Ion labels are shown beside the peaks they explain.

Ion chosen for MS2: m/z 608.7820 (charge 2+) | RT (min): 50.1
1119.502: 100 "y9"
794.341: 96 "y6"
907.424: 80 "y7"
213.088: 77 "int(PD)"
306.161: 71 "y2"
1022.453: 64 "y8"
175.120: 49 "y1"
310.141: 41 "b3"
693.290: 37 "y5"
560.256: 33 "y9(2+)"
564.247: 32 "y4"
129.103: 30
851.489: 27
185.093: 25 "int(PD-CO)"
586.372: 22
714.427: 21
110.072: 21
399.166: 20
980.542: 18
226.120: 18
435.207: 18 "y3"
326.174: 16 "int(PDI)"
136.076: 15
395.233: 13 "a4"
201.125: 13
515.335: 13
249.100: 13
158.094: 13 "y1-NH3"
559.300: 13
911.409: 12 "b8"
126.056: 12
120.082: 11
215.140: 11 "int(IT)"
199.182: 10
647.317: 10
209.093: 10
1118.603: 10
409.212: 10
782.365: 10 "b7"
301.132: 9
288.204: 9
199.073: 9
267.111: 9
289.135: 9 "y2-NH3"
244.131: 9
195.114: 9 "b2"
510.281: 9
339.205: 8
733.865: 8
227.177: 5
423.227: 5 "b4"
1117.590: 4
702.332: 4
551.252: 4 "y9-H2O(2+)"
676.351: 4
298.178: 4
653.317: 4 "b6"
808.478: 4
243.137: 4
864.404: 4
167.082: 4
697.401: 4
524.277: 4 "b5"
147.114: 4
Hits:
1) PPDITEEEMR | secure
Modifications: none; Formula: C50H81N13O20S; Mass error: +4.3 ppm; Explained intensity: 66%; Bonds covered: 9 of 9; Protein: Non-POU domain-containing octamer-binding protein (NONO, Q15233); Observed mass: 1215.549 Da; Order not fixed by the main ion series: none

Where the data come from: Derived from Homo sapiens. The method of fragmentation was HCD.